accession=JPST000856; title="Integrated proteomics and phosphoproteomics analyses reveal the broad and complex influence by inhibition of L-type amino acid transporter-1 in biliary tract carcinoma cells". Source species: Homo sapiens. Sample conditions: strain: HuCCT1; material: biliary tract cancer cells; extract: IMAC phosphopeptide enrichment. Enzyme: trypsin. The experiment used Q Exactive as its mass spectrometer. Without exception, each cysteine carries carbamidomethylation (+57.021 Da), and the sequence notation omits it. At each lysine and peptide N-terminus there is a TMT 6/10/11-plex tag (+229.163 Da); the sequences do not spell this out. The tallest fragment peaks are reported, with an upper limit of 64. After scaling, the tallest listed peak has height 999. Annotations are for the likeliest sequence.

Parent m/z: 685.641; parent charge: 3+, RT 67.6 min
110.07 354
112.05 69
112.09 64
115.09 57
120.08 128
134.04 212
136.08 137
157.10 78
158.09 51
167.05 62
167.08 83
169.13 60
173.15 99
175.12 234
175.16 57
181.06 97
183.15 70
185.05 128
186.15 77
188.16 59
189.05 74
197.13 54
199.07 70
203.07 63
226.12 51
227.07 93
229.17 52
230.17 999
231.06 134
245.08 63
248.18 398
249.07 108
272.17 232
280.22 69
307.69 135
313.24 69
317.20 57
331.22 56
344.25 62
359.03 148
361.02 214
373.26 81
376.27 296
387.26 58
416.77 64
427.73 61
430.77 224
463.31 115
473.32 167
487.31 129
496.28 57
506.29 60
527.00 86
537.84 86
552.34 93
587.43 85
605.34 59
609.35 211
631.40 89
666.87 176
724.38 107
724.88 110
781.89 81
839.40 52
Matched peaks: 134.04 is y1, 230.17 is tag ion, 231.06 is y2-H2O, 249.07 is y2, 387.26 is b2++, 430.77 is b3++, 487.31 is b4++, 587.43 is b1, 609.35 is b6++, 666.87 is b7++, 724.38 is b8++, 724.88 is b8++ M+1, 781.89 is b9++, 839.40 is b10++
Sequence: KWSLEDDDDDEDD [0.99]
Molecular formula: C80[13C]8H129N17[15N]2O37 | Explained intensity: 34% | Source protein: Probable ATP-dependent RNA helicase DDX46 (DDX46, Q7L014) | Residues: 197-209 | Species: Homo sapiens | Peptide ends: one end was not made by the enzyme | Order not shown by the fragments: E5-D6